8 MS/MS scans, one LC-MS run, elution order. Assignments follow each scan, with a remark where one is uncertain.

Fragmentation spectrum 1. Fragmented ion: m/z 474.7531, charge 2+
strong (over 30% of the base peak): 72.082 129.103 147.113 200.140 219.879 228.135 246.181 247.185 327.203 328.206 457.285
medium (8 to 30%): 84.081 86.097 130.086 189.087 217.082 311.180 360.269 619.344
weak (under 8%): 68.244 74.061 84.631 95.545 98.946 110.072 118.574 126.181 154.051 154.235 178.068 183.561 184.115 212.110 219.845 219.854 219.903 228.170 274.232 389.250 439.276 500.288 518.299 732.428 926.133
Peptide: SETLEKNK (uncertain); or SELC[Carbamidomethyl]RRK (outside chance)
Different peptides fit this precursor.
Fragment assignments for the leading candidate: [(74.061, "immonium T"), (84.081, "immonium K-NH3"), (86.097, "immonium L/I"), (129.103, "y1-H2O"), (130.086, "y1-NH3"), (147.113, "y1"), (189.087, "a2"), (217.082, "b2"), (389.250, "y3"), (500.288, "y4-H2O"), (518.299, "y4"), (732.428, "y6")]

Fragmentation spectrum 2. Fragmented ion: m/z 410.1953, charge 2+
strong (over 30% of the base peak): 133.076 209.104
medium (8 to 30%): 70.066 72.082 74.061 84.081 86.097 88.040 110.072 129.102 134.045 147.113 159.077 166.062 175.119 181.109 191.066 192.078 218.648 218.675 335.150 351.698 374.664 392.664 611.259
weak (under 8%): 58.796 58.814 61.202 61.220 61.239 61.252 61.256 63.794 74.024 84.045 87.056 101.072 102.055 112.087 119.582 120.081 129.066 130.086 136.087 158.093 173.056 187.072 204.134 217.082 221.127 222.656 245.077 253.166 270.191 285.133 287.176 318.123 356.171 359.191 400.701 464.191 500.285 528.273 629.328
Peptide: LREETGD (uncertain)
Fragment assignments: [(74.061, "immonium T"), (84.045, "immonium E-H2O"), (86.097, "immonium L/I"), (88.040, "immonium D"), (102.055, "immonium E"), (112.087, "immonium R-NH3"), (134.045, "y1"), (173.056, "y2-H2O"), (191.066, "y2"), (253.166, "b2-NH3"), (270.191, "b2"), (500.285, "a4"), (528.273, "b4"), (629.328, "b5")]

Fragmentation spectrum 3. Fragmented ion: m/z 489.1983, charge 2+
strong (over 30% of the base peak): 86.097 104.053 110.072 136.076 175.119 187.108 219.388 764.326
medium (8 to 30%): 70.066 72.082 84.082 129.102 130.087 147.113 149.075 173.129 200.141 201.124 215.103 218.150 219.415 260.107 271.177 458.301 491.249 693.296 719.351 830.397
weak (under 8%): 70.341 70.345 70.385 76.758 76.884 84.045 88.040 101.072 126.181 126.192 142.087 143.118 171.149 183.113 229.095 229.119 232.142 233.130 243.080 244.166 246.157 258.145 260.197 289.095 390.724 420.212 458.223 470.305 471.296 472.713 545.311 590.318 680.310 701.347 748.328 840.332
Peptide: HC[Carbamidomethyl]DGEFGR (uncertain)
Fragment assignments: [(84.045, "immonium E-H2O"), (88.040, "immonium D"), (110.072, "immonium H"), (175.119, "y1"), (232.142, "y2"), (680.310, "y6"), (840.332, "y7")]

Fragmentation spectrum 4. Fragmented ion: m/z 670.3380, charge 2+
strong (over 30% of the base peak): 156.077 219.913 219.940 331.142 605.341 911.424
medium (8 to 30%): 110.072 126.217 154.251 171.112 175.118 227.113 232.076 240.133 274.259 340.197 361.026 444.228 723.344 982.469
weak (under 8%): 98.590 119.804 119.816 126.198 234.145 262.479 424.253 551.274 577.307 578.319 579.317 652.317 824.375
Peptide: no reliable match

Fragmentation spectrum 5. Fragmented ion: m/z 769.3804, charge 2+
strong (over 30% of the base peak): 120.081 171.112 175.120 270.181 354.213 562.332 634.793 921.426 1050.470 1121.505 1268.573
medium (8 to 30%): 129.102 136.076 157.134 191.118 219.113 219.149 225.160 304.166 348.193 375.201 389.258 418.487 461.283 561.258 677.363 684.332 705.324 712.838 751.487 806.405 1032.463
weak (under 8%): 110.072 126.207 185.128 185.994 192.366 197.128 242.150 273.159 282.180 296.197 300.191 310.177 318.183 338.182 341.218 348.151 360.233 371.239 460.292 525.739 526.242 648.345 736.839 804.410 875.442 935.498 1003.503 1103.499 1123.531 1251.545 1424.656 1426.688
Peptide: unassigned

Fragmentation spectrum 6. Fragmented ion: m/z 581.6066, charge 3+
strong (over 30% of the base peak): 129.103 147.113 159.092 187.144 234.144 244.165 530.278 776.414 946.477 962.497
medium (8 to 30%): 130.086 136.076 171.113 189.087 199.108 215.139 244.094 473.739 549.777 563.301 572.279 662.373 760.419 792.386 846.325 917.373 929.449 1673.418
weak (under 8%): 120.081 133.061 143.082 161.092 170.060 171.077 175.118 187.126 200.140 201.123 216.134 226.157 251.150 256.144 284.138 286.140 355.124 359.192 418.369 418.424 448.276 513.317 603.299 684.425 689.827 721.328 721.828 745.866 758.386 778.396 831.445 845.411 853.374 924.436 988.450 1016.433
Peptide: STLGDLYHYM[Oxidation]GSSAPK (probable)
Fragment assignments: [(129.103, "y1-H2O"), (130.086, "y1-NH3"), (136.076, "immonium Y"), (147.113, "y1"), (161.092, "a2"), (171.077, "b2-H2O"), (189.087, "b2"), (226.157, "y2-H2O"), (244.165, "y2"), (359.192, "b4"), (721.328, "y13^2"), (721.828, "y13^2 M+1"), (792.386, "y8-CH4SO"), (929.449, "y9-CH4SO")]

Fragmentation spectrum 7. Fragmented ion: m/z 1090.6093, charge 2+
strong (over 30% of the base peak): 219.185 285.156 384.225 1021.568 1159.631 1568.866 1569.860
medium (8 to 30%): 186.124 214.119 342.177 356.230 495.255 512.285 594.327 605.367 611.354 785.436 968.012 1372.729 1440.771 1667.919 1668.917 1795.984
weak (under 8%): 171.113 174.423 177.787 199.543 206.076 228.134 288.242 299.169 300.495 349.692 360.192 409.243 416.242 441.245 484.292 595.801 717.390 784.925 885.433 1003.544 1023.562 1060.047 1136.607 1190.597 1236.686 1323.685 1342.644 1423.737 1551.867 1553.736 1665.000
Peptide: no reliable match

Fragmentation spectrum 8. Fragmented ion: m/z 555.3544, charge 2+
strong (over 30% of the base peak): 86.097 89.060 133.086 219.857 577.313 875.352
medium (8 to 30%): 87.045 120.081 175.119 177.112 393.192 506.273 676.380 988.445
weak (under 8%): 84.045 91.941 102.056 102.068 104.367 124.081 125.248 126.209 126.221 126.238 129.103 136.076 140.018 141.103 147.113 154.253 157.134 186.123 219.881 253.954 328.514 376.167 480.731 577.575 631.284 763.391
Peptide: unidentified

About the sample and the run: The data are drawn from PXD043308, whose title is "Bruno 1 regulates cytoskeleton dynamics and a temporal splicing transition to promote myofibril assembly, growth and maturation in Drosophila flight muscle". Sample species: Drosophila melanogaster. Conditions of this sample: material: flight muscle. Digested with trypsin. Peptides were fragmented with HCD and the spectra were recorded on Q Exactive HF.